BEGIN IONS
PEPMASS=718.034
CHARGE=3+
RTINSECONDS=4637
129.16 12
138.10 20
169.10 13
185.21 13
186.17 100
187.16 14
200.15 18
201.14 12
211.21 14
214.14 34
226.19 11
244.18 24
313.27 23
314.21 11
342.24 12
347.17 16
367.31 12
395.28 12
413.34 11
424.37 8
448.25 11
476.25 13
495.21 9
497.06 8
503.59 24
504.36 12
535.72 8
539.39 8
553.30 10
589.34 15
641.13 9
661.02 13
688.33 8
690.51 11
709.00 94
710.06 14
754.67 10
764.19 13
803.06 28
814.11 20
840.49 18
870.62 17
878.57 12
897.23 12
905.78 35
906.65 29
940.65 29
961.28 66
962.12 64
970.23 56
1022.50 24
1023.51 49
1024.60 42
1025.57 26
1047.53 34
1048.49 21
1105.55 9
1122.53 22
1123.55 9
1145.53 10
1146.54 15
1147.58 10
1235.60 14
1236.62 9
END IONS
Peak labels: y2 +PK = 244.18 | y3 +C = 347.17 | y4 +E = 476.25 | y5 +I = 589.34 | y9 = 1047.53 | y10 +V = 1146.54 | y14^2 = 814.11 | y15^2 +L = 870.62 | y16^2 +A = 905.78 | y17^2 +Q = 970.23 | b2 +NV = 214.14 | b3 +Q = 342.24 | b4 +A = 413.34 | b8 = 878.57 | b10 +QV = 1105.55 | b10^2 = 553.30 | y1-H2O = 129.16 | y2-H2O = 226.19 | b4-H2O = 395.28 | a2 = 186.17 | y9 M+1 = 1048.49 | y10 M+1 = 1147.58
Putative peptide: NVQALTHNQVVDMLIECPK [99%]
Modified residues: none | Formula: C92H154N26O29S2 | Theoretical neutral mass: 2151.0816 Da | Matched intensity: 37% | Cleavages seen: 11 of 18 | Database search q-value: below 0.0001 | Source protein: Membrane-associated guanylate kinase, WW and PDZ domain-containing protein 1 (Magi1, Q6RHR9) | Protein's organism: Mus musculus

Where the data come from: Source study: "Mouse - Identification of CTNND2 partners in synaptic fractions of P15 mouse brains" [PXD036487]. Species of origin: Mus musculus. Experimental condition: strain: Swiss; material: brain synaptic membrane fraction; time: postnatal day 15. Protease used: trypsin. Instrument and fragmentation method: Orbitrap Fusion, HCD. Low-resolution MS/MS; allow 0.5 m/z on fragment masses.